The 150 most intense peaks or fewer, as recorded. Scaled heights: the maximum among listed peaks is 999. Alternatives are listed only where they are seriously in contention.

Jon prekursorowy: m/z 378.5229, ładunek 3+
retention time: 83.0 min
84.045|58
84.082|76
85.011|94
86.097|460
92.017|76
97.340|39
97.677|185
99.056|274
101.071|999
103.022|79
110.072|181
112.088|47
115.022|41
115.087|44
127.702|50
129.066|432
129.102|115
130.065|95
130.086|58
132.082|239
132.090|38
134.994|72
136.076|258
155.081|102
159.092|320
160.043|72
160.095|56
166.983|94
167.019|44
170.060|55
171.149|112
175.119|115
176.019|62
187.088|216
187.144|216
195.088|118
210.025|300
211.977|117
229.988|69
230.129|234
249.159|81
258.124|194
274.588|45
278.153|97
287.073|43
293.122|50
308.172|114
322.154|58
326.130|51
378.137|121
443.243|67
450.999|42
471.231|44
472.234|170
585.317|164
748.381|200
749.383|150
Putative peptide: GAAWYLGHMK - 0.98
Calculated mass: 1132.5488 Da; Intensity explained: 56%; From protein: G domain-containing protein (LtaPh_3551800, A0A640KTU8); Residues the ladder does not order: G1-A2, A3-W4, G7-H8, M9-K10
Fragment annotation:
mz,ion
84.08,immonium K-NH3
86.10,immonium L/I
101.07,a2
110.07,immonium H
129.07,b2
129.10,y1-H2O
130.09,y1-NH3
136.08,immonium Y
159.09,immonium W
160.10,immonium W 13C
195.09,internal-GH
230.13,internal-AW-CO
258.12,internal-AW
278.15,y2
308.17,internal-LGH
326.13,internal-GHM
472.23,y4
585.32,y5
748.38,y6
749.38,y6 13C

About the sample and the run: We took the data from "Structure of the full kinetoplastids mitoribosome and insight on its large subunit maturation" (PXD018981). Organisms in this study: Leishmania tarentolae and Trypanosoma cruzi cruzi. The proteins underwent trypsin digestion. Which instrument and fragmentation? Q Exactive and HCD.